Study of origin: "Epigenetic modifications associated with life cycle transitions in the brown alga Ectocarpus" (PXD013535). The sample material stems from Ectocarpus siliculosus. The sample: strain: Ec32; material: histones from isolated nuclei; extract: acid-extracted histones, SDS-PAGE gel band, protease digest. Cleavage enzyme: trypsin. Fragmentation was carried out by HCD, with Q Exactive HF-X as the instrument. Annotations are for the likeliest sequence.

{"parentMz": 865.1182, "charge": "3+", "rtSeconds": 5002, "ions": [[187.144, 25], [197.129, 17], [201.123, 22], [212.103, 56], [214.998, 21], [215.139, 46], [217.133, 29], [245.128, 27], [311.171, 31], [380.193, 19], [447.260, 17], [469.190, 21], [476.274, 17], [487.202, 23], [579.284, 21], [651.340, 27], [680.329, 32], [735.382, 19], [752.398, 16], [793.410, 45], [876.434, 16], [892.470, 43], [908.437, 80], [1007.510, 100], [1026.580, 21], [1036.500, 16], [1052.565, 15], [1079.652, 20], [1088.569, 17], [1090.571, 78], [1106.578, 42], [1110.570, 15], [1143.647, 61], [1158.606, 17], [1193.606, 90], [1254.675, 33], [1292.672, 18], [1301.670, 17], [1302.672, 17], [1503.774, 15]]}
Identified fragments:
- y4, 476.274
- y5 +C, 579.284
- y6 +T, 680.329
- y8 +DL, 908.437
- y9 +V, 1007.510
- y10 +V, 1106.578
- y11 +S, 1193.606
- y12 +V, 1292.672
- y14 +PN, 1503.774
- y14 2+, 752.398
- y19 2+, 1052.565
- b2 +LT, 215.139
- b7, 793.410
- b8 +V, 892.470
- b10 +PT, 1090.571
- b12 +PN, 1301.670
- b12 2+, 651.340
- y10-H2O, 1088.569
- b2-H2O, 197.129
- b10-CH4SO, 1026.580
- b14-H2O 2+, 735.382
- a2, 187.144
- int PN, 212.103
- int PNV, 311.171
- b12 isotope, 1302.672
Sequences that fit: {"LTGM(ox)AFRVPTPNVSVVDLTCTLDK": "99%"}
Formula: C113H189N29O36S2; Theoretical neutral mass: 2592.3291 Da; Error: +1.4 ppm; Matched intensity: 72%; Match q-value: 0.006; Taxon: Ectocarpus siliculosus; Measured neutral mass: 2592.333 Da; Residues whose order the peaks leave open: L1-T2, G3-A5, F6-R7, P9-T10, P11-N12, D17-L18, T21-K24